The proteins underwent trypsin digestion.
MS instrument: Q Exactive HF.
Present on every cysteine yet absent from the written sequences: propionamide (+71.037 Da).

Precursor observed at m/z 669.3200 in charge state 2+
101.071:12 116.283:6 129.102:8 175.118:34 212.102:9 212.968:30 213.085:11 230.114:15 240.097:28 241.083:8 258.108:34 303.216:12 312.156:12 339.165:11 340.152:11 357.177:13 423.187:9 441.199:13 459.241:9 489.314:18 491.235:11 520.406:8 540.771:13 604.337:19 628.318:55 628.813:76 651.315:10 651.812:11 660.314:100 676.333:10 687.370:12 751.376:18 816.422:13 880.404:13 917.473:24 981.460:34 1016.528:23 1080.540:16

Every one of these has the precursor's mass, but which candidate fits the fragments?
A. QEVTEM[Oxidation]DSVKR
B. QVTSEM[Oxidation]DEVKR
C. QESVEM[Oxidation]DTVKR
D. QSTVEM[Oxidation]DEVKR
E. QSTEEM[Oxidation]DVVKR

Choice A, QEVTEM[Oxidation]DSVKR. Matched b and y ions by option: 12 for A, 2 for B, 5 for C, 2 for D and 2 for E.

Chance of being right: 0.99
Annotation: 101.071 -> a1+ | 175.118 -> y1+ | 230.114 -> a2+ | 240.097 -> b2-H2O+ | 241.083 -> b2-NH3+ | 258.108 -> b2+ | 303.216 -> y2+ | 339.165 -> b3-H2O+ | 340.152 -> b3-NH3+ | 357.177 -> b3+ | 441.199 -> b4-NH3+ | 459.241 -> y8-CH4SO++ | 489.314 -> y4+ | 491.235 -> y8++ | 540.771 -> y9++ | 604.337 -> y5+ | 660.314 -> precursor-H2O++ | 751.376 -> y6+ | 816.422 -> y7-CH4SO+ | 880.404 -> y7+ | 981.460 -> y8+ | 1016.528 -> y9-CH4SO+ | 1080.540 -> y9+